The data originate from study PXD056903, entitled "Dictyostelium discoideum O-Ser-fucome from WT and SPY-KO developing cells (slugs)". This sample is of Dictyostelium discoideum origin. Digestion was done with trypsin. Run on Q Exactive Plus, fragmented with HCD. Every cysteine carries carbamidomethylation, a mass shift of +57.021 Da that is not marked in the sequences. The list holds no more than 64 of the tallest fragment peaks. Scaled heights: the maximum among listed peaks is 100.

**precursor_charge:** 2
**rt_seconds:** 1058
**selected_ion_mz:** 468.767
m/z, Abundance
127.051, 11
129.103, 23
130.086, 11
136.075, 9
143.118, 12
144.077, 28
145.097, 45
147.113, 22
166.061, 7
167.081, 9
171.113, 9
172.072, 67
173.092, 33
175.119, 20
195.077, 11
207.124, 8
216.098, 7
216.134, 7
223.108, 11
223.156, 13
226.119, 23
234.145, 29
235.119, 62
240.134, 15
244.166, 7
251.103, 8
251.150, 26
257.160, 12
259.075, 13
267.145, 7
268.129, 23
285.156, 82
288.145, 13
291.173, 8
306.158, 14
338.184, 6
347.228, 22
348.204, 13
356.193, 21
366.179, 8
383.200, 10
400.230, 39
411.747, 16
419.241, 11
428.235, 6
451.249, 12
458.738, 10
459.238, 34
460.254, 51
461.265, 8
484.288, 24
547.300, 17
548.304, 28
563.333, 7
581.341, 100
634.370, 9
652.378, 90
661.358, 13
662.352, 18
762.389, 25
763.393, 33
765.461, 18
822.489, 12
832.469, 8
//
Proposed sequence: NGLAPHLSK
Certainty: near certain, 99%
PTMs: none; Chemical formula: C41H69N13O12; Theoretical neutral mass: 935.5189 Da; Explained intensity: 63%; Bonds covered: 8 of 8; Source protein: Transportin (tnpo, Q55CQ7); Species: Dictyostelium discoideum; Order not shown by the fragments: none
Explained peaks:
y1-H2O 129.103
y1-NH3 130.086
int GL-CO 143.118
a2 144.077
y1 147.113
int GL 171.113
b2 172.072
int PH-CO 207.124
y2-H2O 216.134
int HL-CO 223.156
y2 234.145
int PH 235.119
int HL 251.150
a3 257.160
b3-H2O 267.145
b3-NH3 268.129
b3 285.156
y5^2+ 291.173
int APH 306.158
b4-H2O 338.184
y3 347.228
int PHL 348.204
b4 356.193
y8^2+ 411.747
int LAPH 419.241
prec-NH3^2+ 460.254
y4 484.288
y5-H2O 563.333
y5 581.341
y6-H2O 634.370
y6 652.378
y7 765.461
y8 822.489